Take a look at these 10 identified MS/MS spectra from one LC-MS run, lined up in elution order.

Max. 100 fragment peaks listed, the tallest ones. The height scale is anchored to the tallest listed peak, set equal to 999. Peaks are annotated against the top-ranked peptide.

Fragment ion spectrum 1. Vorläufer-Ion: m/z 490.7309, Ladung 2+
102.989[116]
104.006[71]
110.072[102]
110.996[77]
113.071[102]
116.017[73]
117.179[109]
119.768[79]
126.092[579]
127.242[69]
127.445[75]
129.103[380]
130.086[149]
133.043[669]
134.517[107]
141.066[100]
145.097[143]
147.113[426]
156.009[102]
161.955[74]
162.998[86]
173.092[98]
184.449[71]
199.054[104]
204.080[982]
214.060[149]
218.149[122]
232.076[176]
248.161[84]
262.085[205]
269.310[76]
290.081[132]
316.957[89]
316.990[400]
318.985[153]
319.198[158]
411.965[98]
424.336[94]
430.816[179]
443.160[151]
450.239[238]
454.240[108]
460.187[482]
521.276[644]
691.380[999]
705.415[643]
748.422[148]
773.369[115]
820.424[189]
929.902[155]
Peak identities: 147.113 is y1, 218.149 is y2, 319.198 is y3, 450.239 is y4, 521.276 is y5, 691.380 is y6, 820.424 is y7, 290.081 is b2, 460.187 is b3, 129.103 is y1-18, 130.086 is y1-17, 443.160 is b3-17, 133.043 is a1, 262.085 is a2, 145.097 is int TA-28, 173.092 is int TA, 126.092 is imm K(ac)-17
Leading candidate: C[Carbamidomethyl]EK[Acetyl]AMTAK
Chance of being right: 99%
Theoretical neutral mass: 979.4467 Da
From protein: Cytochrome c oxidase subunit 6B1 (Cox6b1, P56391)
Position in protein: 40-47

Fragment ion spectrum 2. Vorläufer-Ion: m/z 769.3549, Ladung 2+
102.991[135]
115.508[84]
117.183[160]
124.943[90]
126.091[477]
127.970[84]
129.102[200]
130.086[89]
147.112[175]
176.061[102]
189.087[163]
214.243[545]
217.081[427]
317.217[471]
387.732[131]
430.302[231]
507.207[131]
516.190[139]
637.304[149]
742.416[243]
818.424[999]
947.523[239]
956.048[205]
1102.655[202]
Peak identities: 147.112 is y1, 317.217 is y2, 430.302 is y3, 818.424 is y7, 217.081 is b2, 129.102 is y1-18, 130.086 is y1-17, 189.087 is a2, 126.091 is imm K(ac)-17
Leading candidate: SEEDMKGSEDLK[Acetyl]K
Chance of being right: 90%
Theoretical neutral mass: 1536.6978 Da
From protein: Myoglobin (Mb, P04247)
Position in protein: 52-64

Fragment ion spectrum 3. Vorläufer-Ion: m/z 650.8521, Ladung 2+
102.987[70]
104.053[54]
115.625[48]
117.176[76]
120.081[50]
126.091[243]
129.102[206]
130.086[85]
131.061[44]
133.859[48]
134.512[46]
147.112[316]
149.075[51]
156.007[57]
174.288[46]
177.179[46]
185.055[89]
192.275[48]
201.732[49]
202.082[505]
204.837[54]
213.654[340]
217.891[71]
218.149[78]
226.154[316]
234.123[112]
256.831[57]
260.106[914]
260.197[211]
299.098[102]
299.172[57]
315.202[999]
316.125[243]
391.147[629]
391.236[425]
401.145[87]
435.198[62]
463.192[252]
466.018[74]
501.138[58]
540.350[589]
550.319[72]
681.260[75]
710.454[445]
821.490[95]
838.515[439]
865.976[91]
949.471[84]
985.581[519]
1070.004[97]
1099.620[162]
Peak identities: 147.112 is y1, 218.149 is y2, 315.202 is y3, 540.350 is y5, 710.454 is y6, 838.515 is y7, 985.581 is y8, 1099.620 is y9, 550.319 is y9^2, 202.082 is b2, 316.125 is b3, 463.192 is b4, 129.102 is y1-18, 130.086 is y1-17, 821.490 is y7-17, 185.055 is b2-17, 299.098 is b3-17, 435.198 is a4, 226.154 is int PK, 299.172 is int QK[Acetyl], 120.081 is imm F, 126.091 is imm K(ac)-17
Leading candidate: SNNFQK[Acetyl]PKPAK
Chance of being right: 99%
Theoretical neutral mass: 1299.6935 Da

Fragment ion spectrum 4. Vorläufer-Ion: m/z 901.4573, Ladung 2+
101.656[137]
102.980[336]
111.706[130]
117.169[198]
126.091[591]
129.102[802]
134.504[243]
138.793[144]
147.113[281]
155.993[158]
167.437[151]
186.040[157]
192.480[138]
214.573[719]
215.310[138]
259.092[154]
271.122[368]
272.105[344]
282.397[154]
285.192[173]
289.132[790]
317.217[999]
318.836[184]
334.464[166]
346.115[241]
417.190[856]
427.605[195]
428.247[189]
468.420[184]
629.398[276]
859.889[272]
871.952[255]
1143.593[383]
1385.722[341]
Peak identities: 147.113 is y1, 317.217 is y2, 629.398 is y5, 1143.593 is y9, 1385.722 is y11, 289.132 is b2, 417.190 is b3, 129.102 is y1-18, 428.247 is y3-17, 271.122 is b2-18, 272.105 is b2-17, 259.092 is int EE, 126.091 is imm K(ac)-17
Leading candidate: C[Carbamidomethyl]KQLEEEQQALQK[Acetyl]K
Chance of being right: 90%
Theoretical neutral mass: 1800.9040 Da
From protein: Tropomyosin beta chain (Tpm2, P58774)
Position in protein: 36-49

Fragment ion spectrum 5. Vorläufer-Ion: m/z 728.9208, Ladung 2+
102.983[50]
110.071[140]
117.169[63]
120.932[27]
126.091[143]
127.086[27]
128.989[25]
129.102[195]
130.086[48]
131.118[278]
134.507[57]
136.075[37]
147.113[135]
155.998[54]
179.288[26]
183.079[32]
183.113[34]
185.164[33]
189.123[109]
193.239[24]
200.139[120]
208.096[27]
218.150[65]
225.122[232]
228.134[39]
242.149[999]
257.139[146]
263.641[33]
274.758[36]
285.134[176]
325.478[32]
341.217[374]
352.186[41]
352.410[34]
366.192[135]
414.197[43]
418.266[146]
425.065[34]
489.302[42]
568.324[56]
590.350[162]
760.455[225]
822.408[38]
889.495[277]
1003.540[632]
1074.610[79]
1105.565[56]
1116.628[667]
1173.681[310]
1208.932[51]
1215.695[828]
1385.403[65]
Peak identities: 147.113 is y1, 218.150 is y2, 418.266 is y4, 489.302 is y5, 590.350 is y6, 760.455 is y7, 889.495 is y8, 1003.540 is y9, 1116.628 is y10, 1215.695 is y11, 242.149 is b2, 341.217 is b3, 129.102 is y1-18, 130.086 is y1-17, 200.139 is y2-18, 225.122 is b2-17, 228.134 is int QV, 414.197 is int NEK[Acetyl], 126.091 is imm K(ac)-17
Leading candidate: IQVLNEK[Acetyl]TASLAK
Chance of being right: 99%
Theoretical neutral mass: 1455.8297 Da
From protein: Spectrin alpha chain, erythrocytic 1 (Spta1, P08032)
Position in protein: 1899-1911

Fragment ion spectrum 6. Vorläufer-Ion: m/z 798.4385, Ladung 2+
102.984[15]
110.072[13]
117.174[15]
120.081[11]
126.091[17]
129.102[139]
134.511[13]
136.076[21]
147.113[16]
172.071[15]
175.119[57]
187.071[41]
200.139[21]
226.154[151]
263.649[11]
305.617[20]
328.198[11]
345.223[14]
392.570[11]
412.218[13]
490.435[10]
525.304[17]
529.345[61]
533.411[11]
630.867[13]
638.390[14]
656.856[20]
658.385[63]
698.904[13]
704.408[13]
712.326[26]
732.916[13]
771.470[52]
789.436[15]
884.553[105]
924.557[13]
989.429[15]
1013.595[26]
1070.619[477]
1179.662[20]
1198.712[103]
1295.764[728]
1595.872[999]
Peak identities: 175.119 is y1, 345.223 is y2, 529.345 is y4, 658.385 is y5, 771.470 is y6, 884.553 is y7, 1013.595 is y8, 1070.619 is y9, 1198.712 is y10, 1295.764 is y11, 172.071 is b3, 712.326 is b8, 328.198 is y2-17, 789.436 is precursor-18^2, 1595.872 is precursor, 187.071 is int GE, 226.154 is int PK, 412.218 is int GEPK, 525.304 is int PKGEL, 126.091 is imm K(ac)-17
Leading candidate: GGGEPKGELLEAIK[Acetyl]R
Chance of being right: 99%
Theoretical neutral mass: 1594.8679 Da
From protein: Superoxide dismutase [Mn], mitochondrial (Sod2, P09671)
Position in protein: 109-123

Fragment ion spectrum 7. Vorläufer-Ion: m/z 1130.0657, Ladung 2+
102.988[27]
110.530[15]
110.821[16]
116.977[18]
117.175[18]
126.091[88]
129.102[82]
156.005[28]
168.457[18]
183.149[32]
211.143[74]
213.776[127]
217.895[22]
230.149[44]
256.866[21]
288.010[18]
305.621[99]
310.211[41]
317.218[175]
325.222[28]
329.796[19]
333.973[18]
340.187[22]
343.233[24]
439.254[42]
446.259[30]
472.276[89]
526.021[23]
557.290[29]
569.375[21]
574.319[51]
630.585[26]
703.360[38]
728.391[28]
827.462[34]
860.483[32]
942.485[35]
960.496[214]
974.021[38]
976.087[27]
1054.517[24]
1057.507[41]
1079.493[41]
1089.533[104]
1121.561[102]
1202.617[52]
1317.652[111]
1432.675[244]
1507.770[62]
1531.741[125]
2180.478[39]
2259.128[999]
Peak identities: 317.218 is y2, 446.259 is y3, 574.319 is y4, 703.360 is y5, 960.496 is y8, 1089.533 is y9, 1202.617 is y10, 1317.652 is y11, 1432.675 is y12, 1531.741 is y13, 230.149 is b2, 343.233 is b3, 472.276 is b4, 728.391 is b6, 827.462 is b7, 942.485 is b8, 1057.507 is b9, 129.102 is y1-18, 557.290 is y4-17, 325.222 is b3-18, 1121.561 is precursor-17^2, 2259.128 is precursor, 126.091 is imm K(ac)-17
Leading candidate: TKLEQQVDDLEGSLEQEK[Acetyl]K
Chance of being right: 99%
Theoretical neutral mass: 2258.1278 Da

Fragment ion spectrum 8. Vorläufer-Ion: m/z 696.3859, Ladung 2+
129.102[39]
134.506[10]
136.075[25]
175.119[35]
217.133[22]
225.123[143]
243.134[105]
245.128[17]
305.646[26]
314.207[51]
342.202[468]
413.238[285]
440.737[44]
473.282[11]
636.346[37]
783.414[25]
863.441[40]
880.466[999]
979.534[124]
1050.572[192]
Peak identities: 175.119 is y1, 473.282 is y3, 636.346 is y4, 783.414 is y5, 880.466 is y6, 440.737 is y6^2, 979.534 is y7, 1050.572 is y8, 243.134 is b2, 342.202 is b3, 413.238 is b4, 863.441 is y6-17, 225.123 is b2-18, 314.207 is a3, 217.133 is int PF-28, 245.128 is int PF, 136.075 is imm Y
Leading candidate: [Acetyl]-SLVAVPFYQK[Acetyl]R
Chance of being right: 99%
Theoretical neutral mass: 1390.7609 Da
From protein: Myomesin 2 (Myom2, Q14BI5)
Position in protein: 2-12

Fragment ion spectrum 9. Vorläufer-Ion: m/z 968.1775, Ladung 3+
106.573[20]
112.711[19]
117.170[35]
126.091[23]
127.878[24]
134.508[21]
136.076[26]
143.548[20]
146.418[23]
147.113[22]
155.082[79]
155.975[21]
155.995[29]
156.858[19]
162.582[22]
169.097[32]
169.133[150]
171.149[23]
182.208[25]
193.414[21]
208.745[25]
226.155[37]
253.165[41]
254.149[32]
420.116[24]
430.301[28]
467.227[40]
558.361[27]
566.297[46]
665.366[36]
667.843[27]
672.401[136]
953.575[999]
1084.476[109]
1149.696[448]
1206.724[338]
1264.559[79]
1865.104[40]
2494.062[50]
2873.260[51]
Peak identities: 147.113 is y1, 430.301 is y3, 558.361 is y5, 672.401 is y6, 953.575 is y9, 1149.696 is y11, 1206.724 is y12, 566.297 is b5, 665.366 is b6, 1084.476 is b10, 1264.559 is b12-18, 171.149 is a2, 155.082 is int GP, 169.097 is int PA, 254.149 is int GPV, 420.116 is int SGC[Carbamidomethyl]D, 467.227 is int VGYF, 126.091 is imm K(ac)-17, 136.076 is imm Y
Leading candidate: VVGYFVSGC[Carbamidomethyl]DPTIMGIGPVPAINGALK[Acetyl]K
Chance of being right: 90%
Theoretical neutral mass: 2901.5133 Da
From protein: 3-ketoacyl-CoA thiolase, mitochondrial (Acaa2, Q8BWT1)
Position in protein: 279-306

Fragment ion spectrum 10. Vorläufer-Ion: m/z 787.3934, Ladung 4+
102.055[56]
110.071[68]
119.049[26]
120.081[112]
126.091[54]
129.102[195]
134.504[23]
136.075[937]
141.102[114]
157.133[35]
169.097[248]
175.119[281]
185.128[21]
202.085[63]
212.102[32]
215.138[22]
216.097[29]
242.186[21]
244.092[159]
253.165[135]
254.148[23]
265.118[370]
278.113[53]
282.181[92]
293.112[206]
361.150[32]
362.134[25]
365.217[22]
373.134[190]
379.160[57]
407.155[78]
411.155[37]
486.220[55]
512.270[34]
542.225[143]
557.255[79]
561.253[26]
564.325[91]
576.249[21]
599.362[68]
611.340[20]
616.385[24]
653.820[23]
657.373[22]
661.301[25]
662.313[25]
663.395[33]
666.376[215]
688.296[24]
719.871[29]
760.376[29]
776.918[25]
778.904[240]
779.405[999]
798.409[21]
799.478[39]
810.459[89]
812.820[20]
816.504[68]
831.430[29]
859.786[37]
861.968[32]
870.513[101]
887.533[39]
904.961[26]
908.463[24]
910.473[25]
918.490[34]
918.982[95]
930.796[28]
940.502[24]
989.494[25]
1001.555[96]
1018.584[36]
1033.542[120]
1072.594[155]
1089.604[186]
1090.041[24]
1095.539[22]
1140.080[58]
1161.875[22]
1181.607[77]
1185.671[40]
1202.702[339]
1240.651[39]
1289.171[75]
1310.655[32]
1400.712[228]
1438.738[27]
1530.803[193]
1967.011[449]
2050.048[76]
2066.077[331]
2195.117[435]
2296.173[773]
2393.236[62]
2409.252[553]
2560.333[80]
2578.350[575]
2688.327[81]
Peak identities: 564.325 is y4, 663.395 is y5, 810.459 is y6, 1181.607 is y9, 1310.655 is y10, 1438.738 is y11, 719.871 is y11^2, 918.490 is y14^2, 1967.011 is y15, 2066.077 is y16, 1033.542 is y16^2, 2195.117 is y17, 2296.173 is y18, 2409.252 is y19, 1240.651 is y20^2, 1289.171 is y21^2, 859.786 is y21^3, 293.112 is b2, 407.155 is b4, 129.102 is y1-18, 1140.080 is y18-17^2, 2560.333 is y21-17, 265.118 is a2, 379.160 is a4, 141.102 is int PA-28, 157.133 is int AL-28, 169.097 is int PA, 185.128 is int AL, 215.138 is int LT, 216.097 is int EN-28, 242.186 is int LK, 244.092 is int EN, 278.113 is int GGY, 282.181 is int PAL, 512.270 is int PALTE, 611.340 is int PALTEV, 102.055 is imm E, 120.081 is imm F, 126.091 is imm K(ac)-17, 136.075 is imm Y
Leading candidate: YEGGYPALTEVMNK[Acetyl]LKENQEFVNFRK
Chance of being right: 98%
Theoretical neutral mass: 3145.5543 Da
From protein: Protein NipSnap homolog 2 (Nipsnap2, O55126)
Position in protein: 125-150

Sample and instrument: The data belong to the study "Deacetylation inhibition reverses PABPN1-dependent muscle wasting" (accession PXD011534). Sample: Mus musculus. Muscle protein reduced (DTT), alkylated (IAA), trypsin-digested; acetyl-lysine peptides enriched with PTMScan immunoaffinity beads, C18 cleanup; one-hour gradient on Q Exactive HF, technical duplicates. Sample conditions: genotype: PABPN1 knockdown (shRNA); extract: acetyl-lysine peptide enrichment. The digest was prepared with trypsin.